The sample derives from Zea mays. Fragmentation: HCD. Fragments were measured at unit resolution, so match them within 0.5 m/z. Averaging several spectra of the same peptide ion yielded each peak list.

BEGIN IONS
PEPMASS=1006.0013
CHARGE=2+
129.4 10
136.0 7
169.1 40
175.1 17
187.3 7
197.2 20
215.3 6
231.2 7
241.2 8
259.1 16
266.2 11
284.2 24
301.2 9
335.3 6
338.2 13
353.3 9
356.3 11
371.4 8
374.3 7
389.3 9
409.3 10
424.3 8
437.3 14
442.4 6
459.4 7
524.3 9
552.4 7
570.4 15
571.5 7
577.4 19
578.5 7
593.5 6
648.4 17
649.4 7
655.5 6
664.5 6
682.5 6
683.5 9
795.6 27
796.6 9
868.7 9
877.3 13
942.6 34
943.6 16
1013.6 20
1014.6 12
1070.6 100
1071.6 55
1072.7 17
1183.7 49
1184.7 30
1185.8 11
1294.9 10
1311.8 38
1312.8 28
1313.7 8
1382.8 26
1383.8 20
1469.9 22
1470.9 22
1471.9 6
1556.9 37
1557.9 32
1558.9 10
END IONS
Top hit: EEPVSSAQLGAFFAGMTIR
Confidence: 0.99
Modifications: none | Molecular formula: C89H139N23O28S | Theoretical neutral mass: 2009.9881 Da | Bond coverage: 15 of 18 | Order taken from the database: G15-M16, T17-I18
Peak assignments:
y1+ 175.1
a2+ 231.2
b2-H2O+ 241.2
b2+ 259.1
b3-H2O+ 338.2
b3+ 356.3
y3-H2O+ 371.4
y3+ 389.3
b4-H2O+ 437.3
b5-H2O+ 524.3
y5+ 577.4
y5+ isotope 578.5
y6+ 648.4
y6+ isotope 649.4
b7-H2O+ 682.5
y7+ 795.6
y7+ isotope 796.6
y17++ 877.3
y8+ 942.6
y8+ isotope 943.6
y9+ 1013.6
y9+ isotope 1014.6
y10+ 1070.6
y10+ isotope 1071.6
y11+ 1183.7
y11+ isotope 1184.7
y12-NH3+ 1294.9
y12+ 1311.8
y12+ isotope 1312.8
y13+ 1382.8
y13+ isotope 1383.8
y14+ 1469.9
y14+ isotope 1470.9
y15+ 1556.9
y15+ isotope 1557.9